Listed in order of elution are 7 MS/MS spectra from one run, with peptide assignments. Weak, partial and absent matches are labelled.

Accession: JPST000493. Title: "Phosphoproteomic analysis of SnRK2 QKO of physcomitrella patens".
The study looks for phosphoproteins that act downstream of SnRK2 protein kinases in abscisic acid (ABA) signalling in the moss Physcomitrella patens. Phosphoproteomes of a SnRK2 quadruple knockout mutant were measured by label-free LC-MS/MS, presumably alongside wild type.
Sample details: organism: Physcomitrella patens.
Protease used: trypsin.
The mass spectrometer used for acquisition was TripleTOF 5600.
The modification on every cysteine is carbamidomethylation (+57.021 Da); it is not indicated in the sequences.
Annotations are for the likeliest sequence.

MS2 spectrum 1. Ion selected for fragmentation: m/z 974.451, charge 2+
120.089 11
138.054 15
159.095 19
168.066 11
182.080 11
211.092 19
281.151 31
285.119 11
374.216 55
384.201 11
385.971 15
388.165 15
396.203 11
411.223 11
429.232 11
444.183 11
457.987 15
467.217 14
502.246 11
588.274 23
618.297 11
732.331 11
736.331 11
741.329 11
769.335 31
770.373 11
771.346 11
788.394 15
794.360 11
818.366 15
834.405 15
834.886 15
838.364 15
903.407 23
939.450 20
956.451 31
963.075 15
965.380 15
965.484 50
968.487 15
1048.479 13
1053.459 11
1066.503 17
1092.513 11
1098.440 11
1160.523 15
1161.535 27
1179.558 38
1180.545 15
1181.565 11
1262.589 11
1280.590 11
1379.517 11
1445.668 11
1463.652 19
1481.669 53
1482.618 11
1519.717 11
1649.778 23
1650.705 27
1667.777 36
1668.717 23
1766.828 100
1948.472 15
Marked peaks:
immonium W 159.095
y1 182.080
y2 281.151
internal-NSW 388.165
b4-H2O 411.223
b4 429.232
b9-H2O 770.373
b9 788.394
b10 903.407
y9 1160.523
b12-H2O 1161.535
b12 1179.558
b13-H2O 1262.589
b13 1280.590
b15-H2O 1463.652
b15 1481.669
b16-NH3 1650.705
b16 1667.777
b17 1766.828
Candidates:
1. LDLSGGSSADYITNSWVY (90%)
Modified residues: none | Intensity explained: 40% | Order not shown by the fragments: L1-S4, G5-A9, Y11-I12, N14-S15

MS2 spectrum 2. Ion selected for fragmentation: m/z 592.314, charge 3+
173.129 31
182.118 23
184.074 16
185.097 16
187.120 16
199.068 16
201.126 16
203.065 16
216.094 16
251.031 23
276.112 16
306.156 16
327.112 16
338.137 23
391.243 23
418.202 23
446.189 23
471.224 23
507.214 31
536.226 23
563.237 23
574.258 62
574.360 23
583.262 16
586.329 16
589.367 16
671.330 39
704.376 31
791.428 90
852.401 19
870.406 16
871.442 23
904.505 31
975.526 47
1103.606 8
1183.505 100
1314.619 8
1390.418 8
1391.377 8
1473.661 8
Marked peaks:
a2 173.129
b2 201.126
internal-DQQV 471.224
y5 589.367
b6 671.330
y6 704.376
y7 791.428
y8 904.505
y9 975.526
y10 1103.606
b12 1314.619
Candidates:
1. SLDQQVQALSDEILSK as its M+1 isotope (99%)
Modified residues: none | Intensity explained: 34% | Order not shown by the fragments: S1-L2, D3-V6, I13-K16

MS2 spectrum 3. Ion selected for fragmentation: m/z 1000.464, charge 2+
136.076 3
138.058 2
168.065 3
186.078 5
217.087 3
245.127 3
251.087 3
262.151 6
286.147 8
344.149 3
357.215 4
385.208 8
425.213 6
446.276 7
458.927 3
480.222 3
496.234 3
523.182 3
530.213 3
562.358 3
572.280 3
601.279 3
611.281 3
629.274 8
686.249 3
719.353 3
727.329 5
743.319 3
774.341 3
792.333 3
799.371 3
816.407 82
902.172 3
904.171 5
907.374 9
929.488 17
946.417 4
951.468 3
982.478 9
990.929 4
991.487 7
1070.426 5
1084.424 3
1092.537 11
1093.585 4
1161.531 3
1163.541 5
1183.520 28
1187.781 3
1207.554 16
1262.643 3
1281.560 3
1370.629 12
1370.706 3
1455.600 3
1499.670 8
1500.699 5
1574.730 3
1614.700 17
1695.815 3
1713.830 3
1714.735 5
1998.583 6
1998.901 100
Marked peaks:
immonium Y 136.076
y2-NH3 245.127
y2 262.151
a4 357.215
b4 385.208
y3 425.213
y4 572.280
a6 601.279
b6 629.274
y5 719.353
b7-H2O 774.341
b7 792.333
y6-NH3 799.371
y6 816.407
b8 907.374
y7 929.488
b9 1070.426
y8 1092.537
b10 1183.520
y10 1370.629
y11 1499.670
b13 1574.730
y12 1614.700
precursor 1998.901
Candidates:
1. GEVVDEYDYLPFFYSR as its M+1 isotope (99%)
Modified residues: none | Intensity explained: 68% | Order not shown by the fragments: G1-V4, S15-R16

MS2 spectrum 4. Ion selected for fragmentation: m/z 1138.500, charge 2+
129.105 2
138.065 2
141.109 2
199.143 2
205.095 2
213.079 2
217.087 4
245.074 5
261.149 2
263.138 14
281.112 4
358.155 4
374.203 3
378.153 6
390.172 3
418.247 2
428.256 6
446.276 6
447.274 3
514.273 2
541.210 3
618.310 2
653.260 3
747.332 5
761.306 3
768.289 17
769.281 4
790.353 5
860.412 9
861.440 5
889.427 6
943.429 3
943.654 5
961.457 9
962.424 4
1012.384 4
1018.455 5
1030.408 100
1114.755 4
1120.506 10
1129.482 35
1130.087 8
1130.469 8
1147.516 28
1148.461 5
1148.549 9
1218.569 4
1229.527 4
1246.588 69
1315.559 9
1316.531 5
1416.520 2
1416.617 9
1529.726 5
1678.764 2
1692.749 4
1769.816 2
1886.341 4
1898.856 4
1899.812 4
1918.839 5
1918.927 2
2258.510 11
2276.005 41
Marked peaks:
b2 245.074
y2 263.138
b3 358.155
internal-PGDYGY 653.260
b6 747.332
y6 761.306
b7 860.412
b8-H2O 943.429
b8 961.457
b9 1018.455
y9 1030.408
y10 1129.482
b10 1147.516
b11 1246.588
y12 1315.559
y13 1416.617
b15 1678.764
y15 1692.749
b17 1898.856
y17 1918.839
precursor 2276.005
Candidates:
1. DEIPEYLTGEVPGDYGYDPF (99%)
Modified residues: none | Intensity explained: 66% | Order not shown by the fragments: D1-E2, P4-E5, P12-D14, G16-Y17, P19-F20

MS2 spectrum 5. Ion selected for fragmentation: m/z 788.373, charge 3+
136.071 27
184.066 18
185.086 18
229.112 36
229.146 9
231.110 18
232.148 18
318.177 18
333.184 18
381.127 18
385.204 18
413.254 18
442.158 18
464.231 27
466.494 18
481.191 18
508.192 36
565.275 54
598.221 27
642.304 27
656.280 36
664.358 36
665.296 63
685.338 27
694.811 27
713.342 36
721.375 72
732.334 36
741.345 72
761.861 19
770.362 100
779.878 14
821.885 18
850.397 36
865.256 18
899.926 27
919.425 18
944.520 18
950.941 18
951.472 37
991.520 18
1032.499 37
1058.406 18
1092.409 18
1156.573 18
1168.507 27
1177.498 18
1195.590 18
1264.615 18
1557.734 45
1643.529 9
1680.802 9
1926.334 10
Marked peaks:
y3 333.184
y4 464.231
internal-YSET 481.191
y5 565.275
y6 664.358
y13-H2O++ 713.342
y7 721.375
b7-H2O 770.362
y8 850.397
b8 919.425
y9 951.472
b9 1032.499
b10 1195.590
b11-H2O 1264.615
Candidates:
1. VPDFVETMIYSETEGVTMTGR as its M+1 isotope (99%)
Modified residues: none | Intensity explained: 36% | Order not shown by the fragments: V1-M8, S11-E12, T19-R21

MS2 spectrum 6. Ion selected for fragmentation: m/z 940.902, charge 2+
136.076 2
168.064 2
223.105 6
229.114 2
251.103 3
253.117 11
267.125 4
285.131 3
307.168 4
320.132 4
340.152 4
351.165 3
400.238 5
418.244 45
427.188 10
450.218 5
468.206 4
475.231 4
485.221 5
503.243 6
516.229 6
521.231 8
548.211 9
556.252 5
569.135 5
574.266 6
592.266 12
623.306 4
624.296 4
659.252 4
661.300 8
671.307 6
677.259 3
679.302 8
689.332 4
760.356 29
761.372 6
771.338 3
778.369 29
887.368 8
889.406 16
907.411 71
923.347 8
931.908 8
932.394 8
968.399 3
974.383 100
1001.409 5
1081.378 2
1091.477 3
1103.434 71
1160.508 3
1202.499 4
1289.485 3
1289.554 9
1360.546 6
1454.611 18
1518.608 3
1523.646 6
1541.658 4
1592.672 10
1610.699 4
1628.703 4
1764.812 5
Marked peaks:
immonium Y 136.076
internal-SY-CO 223.105
internal-SY 251.103
y2 253.117
y3 340.152
y4 427.188
b6 521.231
internal-PSS[Phospho]PV 548.211
b7-H2O 574.266
b7 592.266
y6 623.306
b8-H2O 661.300
b8 679.302
b9-H2O 760.356
b9 778.369
b10-H2O 889.406
b10 907.411
precursor-H2O++ 931.908
precursor-NH3++ 932.394
y9 974.383
y10 1103.434
b13-H3PO4 1160.508
y11 1202.499
y12 1289.554
y13 1360.546
b15 1454.611
y15 1518.608
b16-H2O 1523.646
b16 1541.658
b17-H2O 1610.699
b17 1628.703
Candidates:
1. FGASSAASVEPSS[Phospho]PVSSYA (75%)
2. FGASSAASVEPS[Phospho]SPVSSYA (20%)

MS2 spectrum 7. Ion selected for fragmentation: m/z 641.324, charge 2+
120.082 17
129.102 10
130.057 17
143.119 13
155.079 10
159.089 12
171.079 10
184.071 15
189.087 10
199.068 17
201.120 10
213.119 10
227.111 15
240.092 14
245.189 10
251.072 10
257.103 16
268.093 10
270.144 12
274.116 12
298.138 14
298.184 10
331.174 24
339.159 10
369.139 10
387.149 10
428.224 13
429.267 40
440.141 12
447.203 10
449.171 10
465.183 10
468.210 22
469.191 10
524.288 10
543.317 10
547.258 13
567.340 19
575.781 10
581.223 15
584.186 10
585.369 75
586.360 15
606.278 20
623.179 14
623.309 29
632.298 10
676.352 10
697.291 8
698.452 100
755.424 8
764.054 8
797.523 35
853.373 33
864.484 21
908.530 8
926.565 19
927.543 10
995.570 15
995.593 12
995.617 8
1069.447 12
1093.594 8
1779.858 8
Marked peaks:
b2-H2O 171.079
b2 189.087
y2 245.189
b4-H3PO4 387.149
y4 429.267
b10++ 575.781
b5 584.186
y5 585.369
b6 697.291
y6 698.452
y7 797.523
b7 853.373
y8 926.565
y9-H3PO4 995.593
Candidates:
1. TSS[Phospho]EVIRPSLL (90%)
2. TS[Phospho]SEVIRPSLL (5%)
Modified residues: phosphorylation on S3 | Intensity explained: 37% | Order not shown by the fragments: T1-S2, P8-S9